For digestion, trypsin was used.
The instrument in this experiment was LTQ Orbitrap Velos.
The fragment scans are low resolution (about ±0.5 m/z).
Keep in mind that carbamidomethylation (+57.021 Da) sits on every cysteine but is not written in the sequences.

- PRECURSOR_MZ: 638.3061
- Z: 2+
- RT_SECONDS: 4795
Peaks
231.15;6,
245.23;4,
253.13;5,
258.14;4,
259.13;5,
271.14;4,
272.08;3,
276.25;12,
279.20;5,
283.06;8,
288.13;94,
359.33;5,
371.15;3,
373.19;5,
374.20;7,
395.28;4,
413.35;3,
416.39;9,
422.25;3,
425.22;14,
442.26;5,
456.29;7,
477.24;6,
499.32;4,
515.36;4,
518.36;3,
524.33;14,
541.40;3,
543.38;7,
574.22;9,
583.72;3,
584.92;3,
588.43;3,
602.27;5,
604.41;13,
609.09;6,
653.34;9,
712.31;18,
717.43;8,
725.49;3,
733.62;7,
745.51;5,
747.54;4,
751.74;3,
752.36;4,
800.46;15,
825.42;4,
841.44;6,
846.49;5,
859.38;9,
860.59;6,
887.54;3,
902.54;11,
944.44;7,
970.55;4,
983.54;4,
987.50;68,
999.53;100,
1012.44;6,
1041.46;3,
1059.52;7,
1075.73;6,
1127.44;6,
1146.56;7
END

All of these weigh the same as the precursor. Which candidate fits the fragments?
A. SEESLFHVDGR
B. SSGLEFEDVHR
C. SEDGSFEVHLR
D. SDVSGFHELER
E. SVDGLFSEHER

Answer: C (SEDGSFEVHLR).

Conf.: 99%
Fragment matches:
y2 288.13
y3 425.22
y4 524.33
y5 653.34
y6 800.46
y7 887.54
y8 944.44
y9 1059.52
b7 752.36
y2-NH3 271.14
y9-H2O 1041.46
b4-H2O 371.15